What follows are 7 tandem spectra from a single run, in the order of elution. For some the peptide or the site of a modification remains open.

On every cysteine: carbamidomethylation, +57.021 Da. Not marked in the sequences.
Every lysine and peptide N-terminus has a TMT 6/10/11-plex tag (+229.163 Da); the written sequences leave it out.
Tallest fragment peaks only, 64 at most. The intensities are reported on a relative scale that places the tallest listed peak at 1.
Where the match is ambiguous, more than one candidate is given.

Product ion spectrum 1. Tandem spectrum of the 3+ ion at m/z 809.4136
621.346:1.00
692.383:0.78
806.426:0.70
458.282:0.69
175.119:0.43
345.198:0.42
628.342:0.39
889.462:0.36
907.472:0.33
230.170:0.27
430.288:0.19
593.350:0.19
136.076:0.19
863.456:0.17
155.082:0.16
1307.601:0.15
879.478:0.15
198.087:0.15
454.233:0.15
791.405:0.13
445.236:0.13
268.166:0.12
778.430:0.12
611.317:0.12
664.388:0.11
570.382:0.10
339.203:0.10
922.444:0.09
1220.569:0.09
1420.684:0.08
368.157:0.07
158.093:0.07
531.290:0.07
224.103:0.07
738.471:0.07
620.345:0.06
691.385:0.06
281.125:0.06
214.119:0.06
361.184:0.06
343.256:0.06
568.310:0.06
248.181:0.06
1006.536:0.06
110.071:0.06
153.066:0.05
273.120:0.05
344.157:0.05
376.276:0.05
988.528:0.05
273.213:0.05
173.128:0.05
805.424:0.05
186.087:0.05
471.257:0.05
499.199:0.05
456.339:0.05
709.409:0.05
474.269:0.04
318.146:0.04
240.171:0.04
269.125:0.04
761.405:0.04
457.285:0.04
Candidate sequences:
1. DLYANTVLSGGTT[Dehydrated]MYPGIADR [40%]
2. DLYANTVLSGGT[Dehydrated]TMYPGIADR [40%]
3. DLYANTVLS[Dehydrated]GGTTMYPGIADR [10%]
The fragments leave the site open.
Ion assignments (best match):
621.346:1.00 b3
692.383:0.78 b4
806.426:0.70 b5
458.282:0.69 b2
175.119:0.43 y1
345.198:0.42 b1
628.342:0.39 y6
889.462:0.36 b6-H2O
907.472:0.33 b6
230.170:0.27 tag ion
430.288:0.19 a2
593.350:0.19 a3
136.076:0.19 Y immonium
863.456:0.17 unknown
155.082:0.16 int PG
1307.601:0.15 y13
879.478:0.15 a6
198.087:0.15 unknown
454.233:0.15 int PGIAD
791.405:0.13 y7
445.236:0.13 unknown
268.166:0.12 int PGI
778.430:0.12 a5
611.317:0.12 y6-NH3
664.388:0.11 a4
570.382:0.10 unknown
339.203:0.10 int PGIA
922.444:0.09 y8
1220.569:0.09 y12
1420.684:0.08 y14
368.157:0.07 unknown
158.093:0.07 y1-NH3
531.290:0.07 y5
224.103:0.07 unknown
738.471:0.07 unknown
620.345:0.06 unknown
691.385:0.06 unknown
281.125:0.06 unknown
214.119:0.06 unknown
361.184:0.06 y3
343.256:0.06 unknown
568.310:0.06 unknown
248.181:0.06 unknown
1006.536:0.06 b7
110.071:0.06 unknown
153.066:0.05 unknown
273.120:0.05 y2-NH3
344.157:0.05 y3-NH3
376.276:0.05 unknown
988.528:0.05 b7-H2O
273.213:0.05 unknown
173.128:0.05 unknown
805.424:0.05 unknown
186.087:0.05 int AN
471.257:0.05 unknown
499.199:0.05 unknown
456.339:0.05 unknown
709.409:0.05 unknown
474.269:0.04 y4
318.146:0.04 int YPG
240.171:0.04 unknown
269.125:0.04 unknown
761.405:0.04 unknown
457.285:0.04 unknown

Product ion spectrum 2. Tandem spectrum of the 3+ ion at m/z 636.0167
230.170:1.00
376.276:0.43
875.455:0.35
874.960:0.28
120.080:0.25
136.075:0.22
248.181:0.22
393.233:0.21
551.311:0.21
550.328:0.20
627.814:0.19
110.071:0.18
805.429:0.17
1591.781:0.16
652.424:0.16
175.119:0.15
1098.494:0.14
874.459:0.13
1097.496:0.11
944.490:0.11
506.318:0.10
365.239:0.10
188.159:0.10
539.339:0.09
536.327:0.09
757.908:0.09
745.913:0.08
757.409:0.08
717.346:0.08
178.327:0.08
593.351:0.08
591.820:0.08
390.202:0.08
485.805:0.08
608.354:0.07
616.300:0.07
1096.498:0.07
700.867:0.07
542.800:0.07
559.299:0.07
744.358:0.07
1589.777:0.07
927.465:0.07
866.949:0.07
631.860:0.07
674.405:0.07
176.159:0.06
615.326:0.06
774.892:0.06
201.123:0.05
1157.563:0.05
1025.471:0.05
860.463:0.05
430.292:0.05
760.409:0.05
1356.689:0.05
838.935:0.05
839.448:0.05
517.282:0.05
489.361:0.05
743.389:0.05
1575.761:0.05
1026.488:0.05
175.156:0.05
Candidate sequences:
1. YISPDQLADLYK + a sodium ion in place of a proton (+21.982 Da) (site open) [90%]
Ion assignments:
230.170:1.00 tag ion
376.276:0.43 y1
875.455:0.35 unknown
874.960:0.28 unknown
120.080:0.25 unknown
136.075:0.22 Y immonium
248.181:0.22 unknown
393.233:0.21 b1
551.311:0.21 y7 2+
550.328:0.20 unknown
627.814:0.19 unknown
110.071:0.18 unknown
805.429:0.17 b5
1591.781:0.16 unknown
652.424:0.16 y3
175.119:0.15 unknown
1098.494:0.14 unknown
874.459:0.13 unknown
1097.496:0.11 unknown
944.490:0.11 unknown
506.318:0.10 b2
365.239:0.10 a1
188.159:0.10 unknown
539.339:0.09 y2
536.327:0.09 unknown
757.908:0.09 y11 2+ isotope
745.913:0.08 unknown
757.409:0.08 y11 2+
717.346:0.08 unknown
178.327:0.08 unknown
593.351:0.08 b3
591.820:0.08 unknown
390.202:0.08 unknown
485.805:0.08 unknown
608.354:0.07 unknown
616.300:0.07 unknown
1096.498:0.07 unknown
700.867:0.07 y10 2+
542.800:0.07 y7-NH3 2+
559.299:0.07 unknown
744.358:0.07 unknown
1589.777:0.07 unknown
927.465:0.07 unknown
866.949:0.07 unknown
631.860:0.07 unknown
674.405:0.07 unknown
176.159:0.06 unknown
615.326:0.06 unknown
774.892:0.06 unknown
201.123:0.05 unknown
1157.563:0.05 unknown
1025.471:0.05 unknown
860.463:0.05 y5
430.292:0.05 unknown
760.409:0.05 unknown
1356.689:0.05 unknown
838.935:0.05 unknown
839.448:0.05 unknown
517.282:0.05 unknown
489.361:0.05 unknown
743.389:0.05 unknown
1575.761:0.05 unknown
1026.488:0.05 unknown
175.156:0.05 unknown

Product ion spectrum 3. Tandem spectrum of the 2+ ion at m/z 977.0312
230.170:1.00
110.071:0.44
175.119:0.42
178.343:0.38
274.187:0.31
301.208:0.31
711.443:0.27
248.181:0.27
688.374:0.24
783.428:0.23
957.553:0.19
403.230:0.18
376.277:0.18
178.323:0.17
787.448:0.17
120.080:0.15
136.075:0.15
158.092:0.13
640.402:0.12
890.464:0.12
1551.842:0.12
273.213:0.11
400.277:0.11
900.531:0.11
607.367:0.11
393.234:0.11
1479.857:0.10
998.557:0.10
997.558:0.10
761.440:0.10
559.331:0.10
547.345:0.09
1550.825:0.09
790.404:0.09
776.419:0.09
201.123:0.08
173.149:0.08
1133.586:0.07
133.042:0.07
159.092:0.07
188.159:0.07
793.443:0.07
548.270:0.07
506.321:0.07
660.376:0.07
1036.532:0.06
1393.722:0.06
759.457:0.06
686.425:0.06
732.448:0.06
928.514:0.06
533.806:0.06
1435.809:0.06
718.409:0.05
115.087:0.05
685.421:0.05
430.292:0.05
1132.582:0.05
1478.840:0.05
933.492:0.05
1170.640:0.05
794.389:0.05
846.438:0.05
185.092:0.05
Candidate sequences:
1. AVFVDLEPTVIDEVR with a sodium ion in place of a proton (+21.982 Da) (unlocalised) [90%]
Ion assignments:
230.170:1.00 tag ion
110.071:0.44 unknown
175.119:0.42 y1
178.343:0.38 unknown
274.187:0.31 y2
301.208:0.31 b1
711.443:0.27 unknown
248.181:0.27 unknown
688.374:0.24 unknown
783.428:0.23 b5
957.553:0.19 unknown
403.230:0.18 y3
376.277:0.18 unknown
178.323:0.17 unknown
787.448:0.17 unknown
120.080:0.15 F immonium
136.075:0.15 unknown
158.092:0.13 y1-NH3
640.402:0.12 unknown
890.464:0.12 unknown
1551.842:0.12 b12 isotope
273.213:0.11 a1
400.277:0.11 b2
900.531:0.11 unknown
607.367:0.11 unknown
393.234:0.11 unknown
1479.857:0.10 unknown
998.557:0.10 unknown
997.558:0.10 unknown
761.440:0.10 unknown
559.331:0.10 unknown
547.345:0.09 b3
1550.825:0.09 b12
790.404:0.09 unknown
776.419:0.09 unknown
201.123:0.08 unknown
173.149:0.08 unknown
1133.586:0.07 unknown
133.042:0.07 unknown
159.092:0.07 unknown
188.159:0.07 unknown
793.443:0.07 unknown
548.270:0.07 unknown
506.321:0.07 unknown
660.376:0.07 unknown
1036.532:0.06 unknown
1393.722:0.06 unknown
759.457:0.06 unknown
686.425:0.06 unknown
732.448:0.06 unknown
928.514:0.06 y8
533.806:0.06 unknown
1435.809:0.06 b11
718.409:0.05 unknown
115.087:0.05 unknown
685.421:0.05 unknown
430.292:0.05 unknown
1132.582:0.05 unknown
1478.840:0.05 unknown
933.492:0.05 unknown
1170.640:0.05 y10
794.389:0.05 unknown
846.438:0.05 unknown
185.092:0.05 unknown

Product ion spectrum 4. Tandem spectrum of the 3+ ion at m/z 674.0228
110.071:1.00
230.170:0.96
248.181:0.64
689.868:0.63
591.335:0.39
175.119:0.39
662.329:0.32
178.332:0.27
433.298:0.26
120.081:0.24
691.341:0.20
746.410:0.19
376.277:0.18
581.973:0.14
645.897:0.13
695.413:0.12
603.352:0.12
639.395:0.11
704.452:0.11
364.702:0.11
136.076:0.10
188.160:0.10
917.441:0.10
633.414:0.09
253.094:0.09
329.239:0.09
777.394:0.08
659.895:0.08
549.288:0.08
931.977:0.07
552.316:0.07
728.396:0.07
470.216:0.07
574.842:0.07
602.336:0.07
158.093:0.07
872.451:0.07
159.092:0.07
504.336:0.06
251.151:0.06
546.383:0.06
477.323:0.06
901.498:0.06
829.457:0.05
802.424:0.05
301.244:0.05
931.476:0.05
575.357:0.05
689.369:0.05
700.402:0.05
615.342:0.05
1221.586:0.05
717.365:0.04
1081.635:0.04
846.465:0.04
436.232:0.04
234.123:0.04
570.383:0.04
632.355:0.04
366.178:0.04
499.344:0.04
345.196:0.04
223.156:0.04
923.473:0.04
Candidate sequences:
1. GLGTDEDTIIDIITHR with a sodium ion in place of a proton (+21.982 Da) (unlocalised) [25%]
2. anything else [75%]
Ion assignments:
110.071:1.00 H immonium
230.170:0.96 tag ion
248.181:0.64 unknown
689.868:0.63 unknown
591.335:0.39 unknown
175.119:0.39 y1
662.329:0.32 unknown
178.332:0.27 unknown
433.298:0.26 unknown
120.081:0.24 unknown
691.341:0.20 unknown
746.410:0.19 unknown
376.277:0.18 unknown
581.973:0.14 unknown
645.897:0.13 unknown
695.413:0.12 unknown
603.352:0.12 unknown
639.395:0.11 y5
704.452:0.11 unknown
364.702:0.11 unknown
136.076:0.10 unknown
188.160:0.10 unknown
917.441:0.10 unknown
633.414:0.09 unknown
253.094:0.09 unknown
329.239:0.09 unknown
777.394:0.08 unknown
659.895:0.08 unknown
549.288:0.08 unknown
931.977:0.07 unknown
552.316:0.07 unknown
728.396:0.07 unknown
470.216:0.07 unknown
574.842:0.07 unknown
602.336:0.07 unknown
158.093:0.07 y1-NH3
872.451:0.07 unknown
159.092:0.07 unknown
504.336:0.06 unknown
251.151:0.06 unknown
546.383:0.06 unknown
477.323:0.06 unknown
901.498:0.06 unknown
829.457:0.05 unknown
802.424:0.05 b6
301.244:0.05 unknown
931.476:0.05 unknown
575.357:0.05 unknown
689.369:0.05 unknown
700.402:0.05 unknown
615.342:0.05 unknown
1221.586:0.05 unknown
717.365:0.04 unknown
1081.635:0.04 y9
846.465:0.04 unknown
436.232:0.04 unknown
234.123:0.04 unknown
570.383:0.04 unknown
632.355:0.04 unknown
366.178:0.04 unknown
499.344:0.04 unknown
345.196:0.04 unknown
223.156:0.04 unknown
923.473:0.04 b15 2+

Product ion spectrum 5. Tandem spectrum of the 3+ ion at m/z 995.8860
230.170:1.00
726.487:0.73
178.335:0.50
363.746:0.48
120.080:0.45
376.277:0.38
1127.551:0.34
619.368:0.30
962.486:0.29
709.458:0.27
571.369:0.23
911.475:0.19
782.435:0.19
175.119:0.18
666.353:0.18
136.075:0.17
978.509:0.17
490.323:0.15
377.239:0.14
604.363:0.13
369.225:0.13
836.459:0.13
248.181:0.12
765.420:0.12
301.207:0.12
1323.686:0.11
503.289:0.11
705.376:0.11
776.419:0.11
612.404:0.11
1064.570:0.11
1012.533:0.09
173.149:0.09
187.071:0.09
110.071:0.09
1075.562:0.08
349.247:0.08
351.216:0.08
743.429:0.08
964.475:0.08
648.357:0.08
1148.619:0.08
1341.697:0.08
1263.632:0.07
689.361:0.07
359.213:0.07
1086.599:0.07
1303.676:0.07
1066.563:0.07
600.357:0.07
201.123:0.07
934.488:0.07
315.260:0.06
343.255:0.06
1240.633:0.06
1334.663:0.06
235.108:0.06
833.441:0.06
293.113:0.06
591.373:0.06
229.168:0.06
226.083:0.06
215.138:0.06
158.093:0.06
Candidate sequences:
1. FLEYETDLTFVGVVGMLDPPRK isolated at M+1 [90%]
Ion assignments:
230.170:1.00 tag ion
726.487:0.73 y4
178.335:0.50 unknown
363.746:0.48 y4 2+
120.080:0.45 F immonium
376.277:0.38 y1
1127.551:0.34 b7
619.368:0.30 b3
962.486:0.29 unknown
709.458:0.27 y4-NH3
571.369:0.23 unknown
911.475:0.19 b5
782.435:0.19 b4
175.119:0.18 unknown
666.353:0.18 unknown
136.075:0.17 Y immonium
978.509:0.17 unknown
490.323:0.15 b2
377.239:0.14 b1
604.363:0.13 unknown
369.225:0.13 unknown
836.459:0.13 unknown
248.181:0.12 unknown
765.420:0.12 unknown
301.207:0.12 unknown
1323.686:0.11 b9-H2O
503.289:0.11 unknown
705.376:0.11 unknown
776.419:0.11 unknown
612.404:0.11 y3-NH3
1064.570:0.11 unknown
1012.533:0.09 b6
173.149:0.09 unknown
187.071:0.09 unknown
110.071:0.09 unknown
1075.562:0.08 unknown
349.247:0.08 a1
351.216:0.08 int PPR
743.429:0.08 unknown
964.475:0.08 unknown
648.357:0.08 unknown
1148.619:0.08 unknown
1341.697:0.08 b9
1263.632:0.07 unknown
689.361:0.07 unknown
359.213:0.07 unknown
1086.599:0.07 unknown
1303.676:0.07 unknown
1066.563:0.07 unknown
600.357:0.07 unknown
201.123:0.07 unknown
934.488:0.07 unknown
315.260:0.06 unknown
343.255:0.06 unknown
1240.633:0.06 b8
1334.663:0.06 unknown
235.108:0.06 unknown
833.441:0.06 unknown
293.113:0.06 int EY
591.373:0.06 a3
229.168:0.06 unknown
226.083:0.06 unknown
215.138:0.06 int LT
158.093:0.06 unknown

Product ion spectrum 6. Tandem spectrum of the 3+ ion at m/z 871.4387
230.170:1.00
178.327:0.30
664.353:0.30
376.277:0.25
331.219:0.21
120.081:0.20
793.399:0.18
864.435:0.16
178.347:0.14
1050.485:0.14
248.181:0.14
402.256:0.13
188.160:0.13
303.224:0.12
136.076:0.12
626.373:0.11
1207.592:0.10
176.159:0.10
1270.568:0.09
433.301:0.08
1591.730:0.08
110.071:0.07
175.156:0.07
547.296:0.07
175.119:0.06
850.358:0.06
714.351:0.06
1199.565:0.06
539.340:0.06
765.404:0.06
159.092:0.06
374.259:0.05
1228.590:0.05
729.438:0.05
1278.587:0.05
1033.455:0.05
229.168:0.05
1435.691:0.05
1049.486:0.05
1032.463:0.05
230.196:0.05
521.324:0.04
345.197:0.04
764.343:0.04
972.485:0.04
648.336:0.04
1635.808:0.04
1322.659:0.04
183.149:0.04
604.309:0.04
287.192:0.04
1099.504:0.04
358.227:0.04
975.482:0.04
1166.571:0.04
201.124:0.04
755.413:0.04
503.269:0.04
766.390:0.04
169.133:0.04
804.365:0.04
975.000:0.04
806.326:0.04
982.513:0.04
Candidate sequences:
1. TAFDEAIAELDTLSEESYK, carrying a sodium ion in place of a proton (+21.982 Da) at an undetermined site [90%]
Ion assignments:
230.170:1.00 tag ion
178.327:0.30 unknown
664.353:0.30 b4
376.277:0.25 y1
331.219:0.21 b1
120.081:0.20 F immonium
793.399:0.18 b5
864.435:0.16 b6
178.347:0.14 unknown
1050.485:0.14 unknown
248.181:0.14 unknown
402.256:0.13 b2
188.160:0.13 unknown
303.224:0.12 a1
136.076:0.12 Y immonium
626.373:0.11 y3
1207.592:0.10 y8
176.159:0.10 unknown
1270.568:0.09 unknown
433.301:0.08 unknown
1591.730:0.08 unknown
110.071:0.07 unknown
175.156:0.07 unknown
547.296:0.07 unknown
175.119:0.06 unknown
850.358:0.06 unknown
714.351:0.06 unknown
1199.565:0.06 unknown
539.340:0.06 y2
765.404:0.06 a5
159.092:0.06 unknown
374.259:0.05 a2
1228.590:0.05 unknown
729.438:0.05 unknown
1278.587:0.05 unknown
1033.455:0.05 unknown
229.168:0.05 unknown
1435.691:0.05 unknown
1049.486:0.05 unknown
1032.463:0.05 unknown
230.196:0.05 unknown
521.324:0.04 a3
345.197:0.04 unknown
764.343:0.04 unknown
972.485:0.04 unknown
648.336:0.04 unknown
1635.808:0.04 y12
1322.659:0.04 unknown
183.149:0.04 unknown
604.309:0.04 y8 2+
287.192:0.04 unknown
1099.504:0.04 unknown
358.227:0.04 unknown
975.482:0.04 unknown
1166.571:0.04 unknown
201.124:0.04 unknown
755.413:0.04 y4
503.269:0.04 unknown
766.390:0.04 unknown
169.133:0.04 unknown
804.365:0.04 unknown
975.000:0.04 y15 2+
806.326:0.04 unknown
982.513:0.04 unknown

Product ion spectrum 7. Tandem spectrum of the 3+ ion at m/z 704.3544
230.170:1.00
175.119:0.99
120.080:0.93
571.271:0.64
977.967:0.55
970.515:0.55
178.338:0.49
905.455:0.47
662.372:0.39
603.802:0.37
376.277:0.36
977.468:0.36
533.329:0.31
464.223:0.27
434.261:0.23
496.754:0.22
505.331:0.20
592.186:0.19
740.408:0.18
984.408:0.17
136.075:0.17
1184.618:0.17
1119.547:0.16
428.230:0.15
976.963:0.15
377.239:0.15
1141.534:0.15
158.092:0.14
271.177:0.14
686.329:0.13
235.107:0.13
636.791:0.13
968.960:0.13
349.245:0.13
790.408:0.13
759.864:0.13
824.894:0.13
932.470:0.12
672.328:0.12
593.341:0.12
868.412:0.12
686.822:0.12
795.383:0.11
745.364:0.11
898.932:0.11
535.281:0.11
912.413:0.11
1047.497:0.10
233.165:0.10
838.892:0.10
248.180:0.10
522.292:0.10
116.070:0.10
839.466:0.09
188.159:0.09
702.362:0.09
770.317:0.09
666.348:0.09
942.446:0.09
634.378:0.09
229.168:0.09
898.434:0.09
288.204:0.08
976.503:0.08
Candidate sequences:
1. FGVEQDVDMVFASFIR with a sodium ion in place of a proton (+21.982 Da); the site is not settled [90%]
Ion assignments:
230.170:1.00 tag ion
175.119:0.99 y1
120.080:0.93 F immonium
571.271:0.64 unknown
977.967:0.55 unknown
970.515:0.55 y8
178.338:0.49 unknown
905.455:0.47 unknown
662.372:0.39 b4
603.802:0.37 unknown
376.277:0.36 unknown
977.468:0.36 unknown
533.329:0.31 b3
464.223:0.27 unknown
434.261:0.23 b2
496.754:0.22 unknown
505.331:0.20 a3
592.186:0.19 unknown
740.408:0.18 y6
984.408:0.17 unknown
136.075:0.17 unknown
1184.618:0.17 y10
1119.547:0.16 unknown
428.230:0.15 unknown
976.963:0.15 unknown
377.239:0.15 b1
1141.534:0.15 b8
158.092:0.14 y1-NH3
271.177:0.14 y2-NH3
686.329:0.13 unknown
235.107:0.13 unknown
636.791:0.13 unknown
968.960:0.13 unknown
349.245:0.13 a1
790.408:0.13 unknown
759.864:0.13 unknown
824.894:0.13 unknown
932.470:0.12 unknown
672.328:0.12 unknown
593.341:0.12 y5
868.412:0.12 unknown
686.822:0.12 unknown
795.383:0.11 unknown
745.364:0.11 unknown
898.932:0.11 unknown
535.281:0.11 unknown
912.413:0.11 unknown
1047.497:0.10 unknown
233.165:0.10 unknown
838.892:0.10 unknown
248.180:0.10 unknown
522.292:0.10 unknown
116.070:0.10 unknown
839.466:0.09 unknown
188.159:0.09 unknown
702.362:0.09 unknown
770.317:0.09 unknown
666.348:0.09 unknown
942.446:0.09 unknown
634.378:0.09 a4
229.168:0.09 unknown
898.434:0.09 unknown
288.204:0.08 y2
976.503:0.08 unknown

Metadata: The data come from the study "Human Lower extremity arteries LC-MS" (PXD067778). This sample is of Homo sapiens origin. The study screens proteins in lower extremity arteries from patients with type 2 diabetes and from non-diabetic controls to find therapeutic targets for diabetic vascular complications. Three diabetic and three control artery samples, obtained at amputation, were labelled with a 6-plex TMT and measured together in repeated injections. The digesting enzyme was trypsin. The instrument in this experiment was TripleTOF 5600; ions were fragmented by HCD.